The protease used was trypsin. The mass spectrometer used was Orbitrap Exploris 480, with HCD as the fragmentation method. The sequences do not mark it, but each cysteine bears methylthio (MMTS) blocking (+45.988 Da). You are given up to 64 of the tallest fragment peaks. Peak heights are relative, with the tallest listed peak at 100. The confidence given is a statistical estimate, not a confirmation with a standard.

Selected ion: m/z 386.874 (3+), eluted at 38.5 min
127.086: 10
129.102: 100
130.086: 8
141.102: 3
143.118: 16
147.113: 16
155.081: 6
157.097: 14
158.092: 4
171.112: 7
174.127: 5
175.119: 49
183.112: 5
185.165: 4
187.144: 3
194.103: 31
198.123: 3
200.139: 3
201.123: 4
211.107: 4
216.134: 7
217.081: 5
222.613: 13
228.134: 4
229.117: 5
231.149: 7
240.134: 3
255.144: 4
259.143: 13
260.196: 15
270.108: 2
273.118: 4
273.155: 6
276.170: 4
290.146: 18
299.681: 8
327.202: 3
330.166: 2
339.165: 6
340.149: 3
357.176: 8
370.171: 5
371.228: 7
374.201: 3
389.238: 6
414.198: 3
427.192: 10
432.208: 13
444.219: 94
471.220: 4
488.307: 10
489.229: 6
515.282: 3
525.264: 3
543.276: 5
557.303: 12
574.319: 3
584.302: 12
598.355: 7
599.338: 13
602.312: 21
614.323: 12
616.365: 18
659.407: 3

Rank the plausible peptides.
SKTDLGLGPDR (firm, 99%)

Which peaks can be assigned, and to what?
127.09	internal-GP-28
143.12	internal-LG-28
155.08	internal-GP
158.09	y1-17
171.11	internal-LG
175.12	y1
194.10	y3^2
198.12	b2-18
201.12	internal-DL-28
216.13	b2
217.08	internal-TD
222.61	y4^2
228.13	internal-GLG
229.12	internal-DL
270.11	internal-GPD
273.12	y2-17
290.15	y2
330.17	internal-TDL
370.17	y3-17
414.20	b4-18
427.19	y4-17
432.21	b4
444.22	y4
557.30	y5
574.32	a6
584.30	b6-18
602.31	b6
614.32	y6

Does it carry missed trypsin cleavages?
1 in total, after K2.

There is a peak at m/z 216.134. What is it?
m/z 216.134 = b2; the first 2 residues (SK), charge 1+.